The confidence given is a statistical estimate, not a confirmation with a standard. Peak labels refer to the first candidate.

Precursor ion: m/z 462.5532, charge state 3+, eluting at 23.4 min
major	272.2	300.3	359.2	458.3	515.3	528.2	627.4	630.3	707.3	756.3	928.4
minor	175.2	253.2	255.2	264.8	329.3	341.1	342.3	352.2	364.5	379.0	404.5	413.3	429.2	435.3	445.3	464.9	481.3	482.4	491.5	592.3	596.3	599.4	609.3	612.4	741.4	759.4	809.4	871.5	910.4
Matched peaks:
- 359.2: y(3)
- 515.3: y(5)
- 630.3: y(6)
- 528.2: b(4)
- 928.4: b(8)
- 627.4: b(5)
- 458.3: y(4)
- 272.2: y(2)
- 756.3: b(6)
- 741.4: y(7)-H2O
- 759.4: y(7)
- 413.3: b(3)
- 264.8: b(4)^2
- 910.4: b(8)-H2O
- 612.4: y(6)-H2O
- 342.3: y(3)-NH3
- 379.0: b(6)^2
- 175.2: y(1)
- 609.3: b(5)-H2O
- 255.2: y(2)-NH3
- 464.9: b(8)^2
- 871.5: b(7)
First choice: FQHDVEDGVSPR
Est. probability: 99%
Alternative assignments: none in contention
Formula: C59H88N18O21
Mass error: +0.5 ppm
Residues the ladder does not order: F1-H3

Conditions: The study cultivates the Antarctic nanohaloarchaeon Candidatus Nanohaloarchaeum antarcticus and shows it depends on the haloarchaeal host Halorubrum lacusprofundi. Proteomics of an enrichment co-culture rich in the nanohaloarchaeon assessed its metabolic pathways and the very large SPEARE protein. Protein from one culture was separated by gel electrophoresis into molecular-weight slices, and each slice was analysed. The sample: run type: fraction series; organism: Candidatus Nanohaloarchaeum antarcticus with Halorubrum lacusprofundi (enrichment co-culture); material: cells (whole cell protein extract); extract: SDS-PAGE gel slice, in-gel trypsin digest; fraction: gel slice 175-315 kDa. Proteolysis was carried out with trypsin. Measurements were performed with Orbitrap Fusion Lumos as the instrument. Fragment m/z values are accurate only to about 0.5.